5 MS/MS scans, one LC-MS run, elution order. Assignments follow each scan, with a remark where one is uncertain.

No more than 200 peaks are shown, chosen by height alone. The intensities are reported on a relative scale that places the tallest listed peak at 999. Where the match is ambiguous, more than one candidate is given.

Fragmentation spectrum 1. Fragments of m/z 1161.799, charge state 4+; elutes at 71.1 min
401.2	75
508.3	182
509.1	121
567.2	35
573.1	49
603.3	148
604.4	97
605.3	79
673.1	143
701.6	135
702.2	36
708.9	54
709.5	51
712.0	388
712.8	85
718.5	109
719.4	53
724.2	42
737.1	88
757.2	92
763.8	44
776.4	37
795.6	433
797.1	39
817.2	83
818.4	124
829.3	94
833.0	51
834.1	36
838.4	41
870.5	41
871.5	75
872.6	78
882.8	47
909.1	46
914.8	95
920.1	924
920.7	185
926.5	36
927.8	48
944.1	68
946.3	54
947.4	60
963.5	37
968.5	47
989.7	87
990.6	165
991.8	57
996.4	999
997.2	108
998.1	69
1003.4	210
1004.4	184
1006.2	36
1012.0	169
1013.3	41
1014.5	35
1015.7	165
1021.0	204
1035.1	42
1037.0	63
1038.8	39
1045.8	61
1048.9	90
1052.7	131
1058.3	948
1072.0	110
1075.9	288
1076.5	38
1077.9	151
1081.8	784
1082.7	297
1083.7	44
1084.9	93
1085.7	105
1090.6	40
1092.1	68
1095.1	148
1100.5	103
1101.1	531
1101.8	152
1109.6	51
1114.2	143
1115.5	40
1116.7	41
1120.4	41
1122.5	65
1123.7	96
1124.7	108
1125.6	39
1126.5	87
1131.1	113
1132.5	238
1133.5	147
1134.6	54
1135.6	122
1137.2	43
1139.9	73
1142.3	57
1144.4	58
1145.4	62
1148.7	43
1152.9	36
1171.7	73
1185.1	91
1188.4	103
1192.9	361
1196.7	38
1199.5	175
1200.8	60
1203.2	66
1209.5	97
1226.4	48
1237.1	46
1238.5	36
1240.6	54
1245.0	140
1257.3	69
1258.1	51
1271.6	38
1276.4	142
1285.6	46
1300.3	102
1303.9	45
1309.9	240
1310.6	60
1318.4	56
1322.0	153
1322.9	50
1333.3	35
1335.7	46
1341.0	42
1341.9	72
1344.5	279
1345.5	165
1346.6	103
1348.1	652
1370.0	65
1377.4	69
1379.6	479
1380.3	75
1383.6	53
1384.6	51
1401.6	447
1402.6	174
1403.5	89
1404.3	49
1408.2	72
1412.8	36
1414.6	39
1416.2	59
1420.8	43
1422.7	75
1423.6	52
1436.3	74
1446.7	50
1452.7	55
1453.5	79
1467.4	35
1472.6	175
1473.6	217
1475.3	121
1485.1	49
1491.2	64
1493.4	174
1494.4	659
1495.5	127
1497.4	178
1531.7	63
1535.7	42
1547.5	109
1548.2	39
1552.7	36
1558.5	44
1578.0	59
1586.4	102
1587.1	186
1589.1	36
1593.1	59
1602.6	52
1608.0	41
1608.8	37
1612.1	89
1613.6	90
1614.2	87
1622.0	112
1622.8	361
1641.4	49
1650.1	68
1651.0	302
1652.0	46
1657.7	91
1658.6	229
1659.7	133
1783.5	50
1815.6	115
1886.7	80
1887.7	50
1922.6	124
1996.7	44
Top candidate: [TMT6plex]-K[TMT6plex]VDVDEYDENK[TMT6plex]FVDEEDGGDGQAGPDEGEVDSC[Nethylmaleimide]LR via the M+1 peak
How sure: 55%
Close rivals: [TMT6plex]-K[TMT6plex]VDVDEYDEN[Deamidated]K[TMT6plex]FVDEEDGGDGQAGPDEGEVDSC[Nethylmaleimide]LR (confidence 30%); [TMT6plex]-K[TMT6plex]VDVDEYDENK[TMT6plex]FVDEEDGGDGQ[Deamidated]AGPDEGEVDSC[Nethylmaleimide]LR (confidence 5%)
Protein's organism: Mus musculus
Annotated peaks (best match):
b5 2+: 508.3
y4: 603.3
b8 2+: 712.0
y5: 718.5
y5 13C: 719.4
y13 2+: 737.1
y15 2+: 829.3
b17 3+: 920.1
y7: 946.3
b20 3+: 996.4
y8: 1003.4
b11 2+: 1012.0
b5: 1015.7
b22 3+: 1058.3
b23 3+: 1081.8
b12 2+: 1085.7
y9: 1132.5
y9 13C: 1133.5
y22 2+: 1188.4
b14 2+: 1192.9
b29 3+: 1276.4
b16 2+: 1322.0
y11: 1344.5
y11 13C: 1345.5
b17 2+: 1379.6
y12-H2O: 1383.6
y12: 1401.6
y12 13C: 1402.6
b8: 1422.7
b8 13C: 1423.6
y13: 1472.6
b22 2+: 1586.4
b23 2+: 1622.0
y15: 1657.7
y18: 1886.7
y18 13C: 1887.7

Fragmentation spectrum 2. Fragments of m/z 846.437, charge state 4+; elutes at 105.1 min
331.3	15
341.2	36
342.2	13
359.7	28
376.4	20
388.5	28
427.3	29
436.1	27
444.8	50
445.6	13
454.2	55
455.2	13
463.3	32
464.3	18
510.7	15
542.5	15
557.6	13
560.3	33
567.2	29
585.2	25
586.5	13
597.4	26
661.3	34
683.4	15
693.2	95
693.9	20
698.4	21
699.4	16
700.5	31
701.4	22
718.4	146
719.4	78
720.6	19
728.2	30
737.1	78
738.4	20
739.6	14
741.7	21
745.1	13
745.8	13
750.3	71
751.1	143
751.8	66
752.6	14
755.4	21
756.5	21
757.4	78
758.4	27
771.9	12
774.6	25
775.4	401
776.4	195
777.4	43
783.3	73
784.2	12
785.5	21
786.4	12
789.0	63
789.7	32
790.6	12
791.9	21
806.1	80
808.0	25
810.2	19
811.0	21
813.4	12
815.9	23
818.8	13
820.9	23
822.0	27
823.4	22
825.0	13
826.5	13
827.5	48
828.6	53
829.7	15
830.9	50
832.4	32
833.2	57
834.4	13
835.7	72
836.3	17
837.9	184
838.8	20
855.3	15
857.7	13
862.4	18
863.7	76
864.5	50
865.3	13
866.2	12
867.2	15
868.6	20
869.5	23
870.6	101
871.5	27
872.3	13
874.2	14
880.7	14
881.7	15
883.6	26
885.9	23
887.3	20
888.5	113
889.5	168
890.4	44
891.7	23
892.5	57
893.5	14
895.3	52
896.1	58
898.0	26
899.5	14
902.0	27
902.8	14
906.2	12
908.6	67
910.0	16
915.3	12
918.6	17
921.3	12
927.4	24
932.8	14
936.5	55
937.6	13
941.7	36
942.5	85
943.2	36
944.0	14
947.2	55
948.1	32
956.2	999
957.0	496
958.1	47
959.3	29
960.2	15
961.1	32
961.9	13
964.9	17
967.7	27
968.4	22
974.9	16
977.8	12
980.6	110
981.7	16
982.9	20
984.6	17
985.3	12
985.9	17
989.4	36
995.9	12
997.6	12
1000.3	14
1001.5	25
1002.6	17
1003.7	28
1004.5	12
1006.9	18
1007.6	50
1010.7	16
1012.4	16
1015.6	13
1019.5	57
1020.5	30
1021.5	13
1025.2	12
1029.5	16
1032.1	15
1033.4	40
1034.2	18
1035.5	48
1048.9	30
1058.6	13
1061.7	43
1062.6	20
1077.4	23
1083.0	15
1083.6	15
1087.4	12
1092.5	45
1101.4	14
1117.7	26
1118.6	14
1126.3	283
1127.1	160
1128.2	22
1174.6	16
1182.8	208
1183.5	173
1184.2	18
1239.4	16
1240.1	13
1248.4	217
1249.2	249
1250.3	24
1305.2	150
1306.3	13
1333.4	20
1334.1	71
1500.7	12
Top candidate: [TMT6plex]-NIFSFYLNRDPEGQPGGELMLGGTD[Dehydrated]SK[TMT6plex]
How sure: 65%
Close rivals: [TMT6plex]-NIFSFYLNRDPEGQPGGELMLGGT[Dehydrated]DSK[TMT6plex] (confidence 15%); [TMT6plex]-NIFSFYLNRDPEGQPGGELMLGGTDS[Dehydrated]K[TMT6plex] (confidence 10%)
Annotated peaks (best match):
y2: 463.3
y3: 560.3
y4: 661.3
b9 2+: 693.2
y5: 718.4
y5 13C: 719.4
y6: 775.4
y6 13C: 776.4
y7-H2O: 870.6
y7: 888.5
y17 2+: 942.5
b14 2+: 956.2
y8: 1019.5
y8 13C: 1020.5
b18 2+ or y20-H2O 2+: 1126.3
b19 2+ or y21-H2O 2+: 1182.8
b20 2+: 1248.4

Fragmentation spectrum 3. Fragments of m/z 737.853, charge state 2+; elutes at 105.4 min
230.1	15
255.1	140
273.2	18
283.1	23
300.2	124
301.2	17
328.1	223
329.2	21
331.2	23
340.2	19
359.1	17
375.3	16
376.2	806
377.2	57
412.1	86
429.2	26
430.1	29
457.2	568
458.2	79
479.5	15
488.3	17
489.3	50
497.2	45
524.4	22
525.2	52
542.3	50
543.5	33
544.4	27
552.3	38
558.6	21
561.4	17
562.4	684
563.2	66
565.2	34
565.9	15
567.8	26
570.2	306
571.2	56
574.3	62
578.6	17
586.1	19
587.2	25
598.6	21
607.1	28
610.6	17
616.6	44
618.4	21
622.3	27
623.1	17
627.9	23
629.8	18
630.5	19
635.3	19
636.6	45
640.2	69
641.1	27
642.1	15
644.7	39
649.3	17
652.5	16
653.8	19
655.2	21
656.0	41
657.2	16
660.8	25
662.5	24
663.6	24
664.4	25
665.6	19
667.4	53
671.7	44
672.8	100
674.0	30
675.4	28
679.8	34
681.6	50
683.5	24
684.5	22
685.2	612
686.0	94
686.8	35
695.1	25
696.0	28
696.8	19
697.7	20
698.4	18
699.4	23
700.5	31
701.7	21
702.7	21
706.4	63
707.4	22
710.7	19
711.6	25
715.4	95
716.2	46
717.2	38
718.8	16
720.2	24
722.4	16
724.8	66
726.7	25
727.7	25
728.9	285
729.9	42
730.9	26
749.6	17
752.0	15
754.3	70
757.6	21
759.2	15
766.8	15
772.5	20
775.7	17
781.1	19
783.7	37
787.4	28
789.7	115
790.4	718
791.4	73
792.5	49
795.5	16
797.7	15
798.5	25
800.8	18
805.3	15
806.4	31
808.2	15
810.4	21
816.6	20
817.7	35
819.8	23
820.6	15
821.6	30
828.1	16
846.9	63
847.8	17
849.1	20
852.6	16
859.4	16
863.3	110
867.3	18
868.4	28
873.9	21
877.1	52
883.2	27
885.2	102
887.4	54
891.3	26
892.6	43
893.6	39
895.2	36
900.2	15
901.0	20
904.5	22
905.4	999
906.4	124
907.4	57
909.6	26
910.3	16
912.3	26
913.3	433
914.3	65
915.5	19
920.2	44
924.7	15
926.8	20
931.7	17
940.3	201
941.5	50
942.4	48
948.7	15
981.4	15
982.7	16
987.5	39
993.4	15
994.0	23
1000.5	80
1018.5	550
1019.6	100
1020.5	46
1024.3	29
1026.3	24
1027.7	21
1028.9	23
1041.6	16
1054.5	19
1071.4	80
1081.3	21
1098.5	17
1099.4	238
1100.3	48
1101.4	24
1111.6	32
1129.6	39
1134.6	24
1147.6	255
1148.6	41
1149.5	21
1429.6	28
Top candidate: C[Nethylmaleimide]VELDC[Nethylmaleimide]WK[TMT6plex]
How sure: 99%
Modifications: N-ethylmaleimide on C1, N-ethylmaleimide on C6 and a TMT 6/10/11-plex tag on K8; Formula: C63[13C]4H100N13[15N]O19S2
Annotated peaks:
a2: 300.2
b2: 328.1
y1: 376.2
y1 13C: 377.2
a3: 429.2
b3: 457.2
b3 13C: 458.2
y2: 562.4
y2 13C: 563.2
b4: 570.2
b4 13C: 571.2
b5: 685.2
b5 13C: 686.0
parent-H2O 2+: 728.9
y3: 790.4
y3 13C: 791.4
y4-H2O: 887.4
y4: 905.4
y4 13C: 906.4
b6: 913.3
b6 13C: 914.3
y5-H2O: 1000.5
y5: 1018.5
y5 13C: 1019.6
a7: 1071.4
b7: 1099.4
b7 13C: 1100.3
y6-H2O: 1129.6
y6: 1147.6
y6 13C: 1148.6

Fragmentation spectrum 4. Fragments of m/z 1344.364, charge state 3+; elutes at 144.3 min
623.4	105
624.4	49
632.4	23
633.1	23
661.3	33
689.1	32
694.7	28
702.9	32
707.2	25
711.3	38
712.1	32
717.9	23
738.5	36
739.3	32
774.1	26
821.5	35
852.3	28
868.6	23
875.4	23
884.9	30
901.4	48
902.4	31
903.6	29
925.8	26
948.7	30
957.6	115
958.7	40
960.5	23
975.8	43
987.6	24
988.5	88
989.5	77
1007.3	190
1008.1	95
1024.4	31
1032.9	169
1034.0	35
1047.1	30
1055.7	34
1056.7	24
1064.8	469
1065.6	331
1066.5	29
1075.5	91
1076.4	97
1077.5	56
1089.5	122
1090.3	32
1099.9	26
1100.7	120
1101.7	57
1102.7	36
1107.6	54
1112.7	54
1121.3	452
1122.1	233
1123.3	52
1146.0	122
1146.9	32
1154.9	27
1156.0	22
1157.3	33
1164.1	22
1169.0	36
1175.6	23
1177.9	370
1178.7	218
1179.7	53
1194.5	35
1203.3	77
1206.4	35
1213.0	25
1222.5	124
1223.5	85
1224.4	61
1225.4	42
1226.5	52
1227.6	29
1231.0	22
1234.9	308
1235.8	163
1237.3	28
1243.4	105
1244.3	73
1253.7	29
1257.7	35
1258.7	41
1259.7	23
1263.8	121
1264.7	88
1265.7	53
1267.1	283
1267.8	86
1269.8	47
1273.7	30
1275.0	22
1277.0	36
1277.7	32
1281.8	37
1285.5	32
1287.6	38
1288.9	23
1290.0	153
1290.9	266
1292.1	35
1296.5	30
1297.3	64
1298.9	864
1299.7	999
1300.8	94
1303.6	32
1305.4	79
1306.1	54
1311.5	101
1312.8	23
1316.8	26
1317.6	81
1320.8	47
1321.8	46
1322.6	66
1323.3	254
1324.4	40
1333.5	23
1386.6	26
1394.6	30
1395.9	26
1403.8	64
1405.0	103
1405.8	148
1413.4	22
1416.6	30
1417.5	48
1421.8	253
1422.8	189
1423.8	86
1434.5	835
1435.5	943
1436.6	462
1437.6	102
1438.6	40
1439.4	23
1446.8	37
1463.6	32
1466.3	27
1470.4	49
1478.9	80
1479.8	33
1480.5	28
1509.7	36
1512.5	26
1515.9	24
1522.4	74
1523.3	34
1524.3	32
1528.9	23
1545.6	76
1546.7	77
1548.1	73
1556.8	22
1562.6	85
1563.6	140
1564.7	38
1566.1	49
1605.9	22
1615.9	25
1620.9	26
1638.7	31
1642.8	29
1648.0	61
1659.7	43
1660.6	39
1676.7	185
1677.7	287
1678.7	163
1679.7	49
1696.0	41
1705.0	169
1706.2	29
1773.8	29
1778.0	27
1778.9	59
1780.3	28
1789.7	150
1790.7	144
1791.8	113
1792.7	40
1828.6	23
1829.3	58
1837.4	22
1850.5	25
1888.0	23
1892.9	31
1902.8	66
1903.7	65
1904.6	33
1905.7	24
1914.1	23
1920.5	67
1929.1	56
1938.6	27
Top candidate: [TMT6plex]-EK[TMT6plex]GTLLYGTPTM[Oxidation]FVDILNQPDFSSYDFTSIR via the M+1 peak
How sure: 55%
Close rivals: [TMT6plex]-EK[TMT6plex]GTLLYGTPTM[Oxidation]FVDILNQ[Deamidated]PDFSSYDFTSIR (confidence 20%); [TMT6plex]-EK[TMT6plex]GTLLYGTPTM[Oxidation]FVDILN[Deamidated]QPDFSSYDFTSIR (confidence 5%)
Protein's organism: Mus musculus
Annotated peaks (best match):
y5: 623.4
y5 13C: 624.4
y7: 901.4
y7 13C: 902.4
b13 2+: 957.6
b5: 987.6
y8: 988.5
b14 2+: 1007.3
b15 2+: 1064.8
y9: 1075.5
b6: 1100.7
b6 13C: 1101.7
b16 2+: 1121.3
b17 2+: 1177.9
y10: 1222.5
y10 13C: 1223.5
b18 2+: 1234.9
b7: 1263.8
b7 13C: 1264.7
b19 2+: 1298.9
b8: 1320.8
b8 13C: 1321.8
b21 2+: 1405.0
b9: 1421.8
b9 13C: 1422.8
y12: 1434.5
y13: 1562.6
y14: 1676.7
y15: 1789.7
y15 13C: 1790.7
y16: 1902.8
y16 13C: 1903.7

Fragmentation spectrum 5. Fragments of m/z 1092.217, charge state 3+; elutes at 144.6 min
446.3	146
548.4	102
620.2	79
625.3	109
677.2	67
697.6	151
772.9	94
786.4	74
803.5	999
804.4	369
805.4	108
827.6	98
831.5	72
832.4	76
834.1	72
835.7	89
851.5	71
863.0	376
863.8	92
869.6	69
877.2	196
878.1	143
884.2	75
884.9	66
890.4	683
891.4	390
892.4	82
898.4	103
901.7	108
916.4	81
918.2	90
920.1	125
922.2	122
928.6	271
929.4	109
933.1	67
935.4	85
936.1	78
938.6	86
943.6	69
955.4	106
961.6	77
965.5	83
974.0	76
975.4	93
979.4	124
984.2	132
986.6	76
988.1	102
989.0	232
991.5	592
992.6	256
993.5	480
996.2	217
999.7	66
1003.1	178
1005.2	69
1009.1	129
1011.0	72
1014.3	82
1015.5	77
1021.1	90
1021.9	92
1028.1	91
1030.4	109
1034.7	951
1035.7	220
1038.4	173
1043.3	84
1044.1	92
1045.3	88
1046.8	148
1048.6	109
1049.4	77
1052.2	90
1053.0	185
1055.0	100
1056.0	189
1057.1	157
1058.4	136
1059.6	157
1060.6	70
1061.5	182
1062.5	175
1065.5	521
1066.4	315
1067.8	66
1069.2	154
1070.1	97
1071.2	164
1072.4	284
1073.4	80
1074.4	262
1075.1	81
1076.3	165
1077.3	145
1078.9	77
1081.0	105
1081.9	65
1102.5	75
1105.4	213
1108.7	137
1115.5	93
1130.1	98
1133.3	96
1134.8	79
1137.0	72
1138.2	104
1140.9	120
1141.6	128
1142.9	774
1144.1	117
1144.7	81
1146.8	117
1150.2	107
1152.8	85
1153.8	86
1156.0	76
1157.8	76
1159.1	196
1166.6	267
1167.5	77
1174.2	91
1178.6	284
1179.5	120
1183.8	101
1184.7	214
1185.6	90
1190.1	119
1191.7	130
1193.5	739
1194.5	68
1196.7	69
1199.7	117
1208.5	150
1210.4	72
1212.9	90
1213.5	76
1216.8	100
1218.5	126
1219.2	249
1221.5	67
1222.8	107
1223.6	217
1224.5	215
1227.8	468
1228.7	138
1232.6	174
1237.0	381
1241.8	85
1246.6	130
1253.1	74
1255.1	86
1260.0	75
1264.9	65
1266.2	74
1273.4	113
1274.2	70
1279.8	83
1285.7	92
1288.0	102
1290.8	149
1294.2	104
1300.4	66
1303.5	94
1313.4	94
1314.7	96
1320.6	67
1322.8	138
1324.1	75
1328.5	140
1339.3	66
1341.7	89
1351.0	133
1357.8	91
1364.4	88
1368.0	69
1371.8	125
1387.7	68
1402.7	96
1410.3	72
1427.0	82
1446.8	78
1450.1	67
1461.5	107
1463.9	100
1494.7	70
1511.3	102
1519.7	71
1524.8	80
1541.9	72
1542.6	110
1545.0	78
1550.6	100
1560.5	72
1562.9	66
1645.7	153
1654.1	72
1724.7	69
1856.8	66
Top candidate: [TMT6plex]-GQPLC[Nethylmaleimide]VLSAM[Oxidation]K[Biotin]METVVTSPMEGTIR
How sure: 80%
Close rivals: [TMT6plex]-GQPLC[Nethylmaleimide]VLSAMK[Biotin]M[Oxidation]ETVVTSPMEGTIR (confidence 5%)
Annotated peaks (best match):
y4: 446.3
b4: 625.3
y7-NH3: 786.4
y7: 803.5
y7 13C: 804.4
b11 2+: 863.0
y8: 890.4
y8 13C: 891.4
b12 2+: 928.6
y9: 991.5
y9 13C: 992.6
b13 2+: 993.5
b14-H2O 2+: 1034.7
b7: 1065.5
b7 13C: 1066.4
b16 2+: 1142.9
b8: 1152.8
b17 2+: 1193.5
b9: 1223.6
b18-H2O 2+: 1227.8
b18 2+: 1237.0
y12: 1290.8
b20 2+: 1351.0
y14 or b24 2+: 1550.6

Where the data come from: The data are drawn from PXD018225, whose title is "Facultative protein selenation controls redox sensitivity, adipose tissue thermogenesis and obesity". Biological source: Mus musculus. Enzyme used for proteolysis: trypsin. Acquisition details: instrument LTQ Orbitrap Velos, fragmentation CID. Fragments were measured at unit resolution, so match them within 0.5 m/z.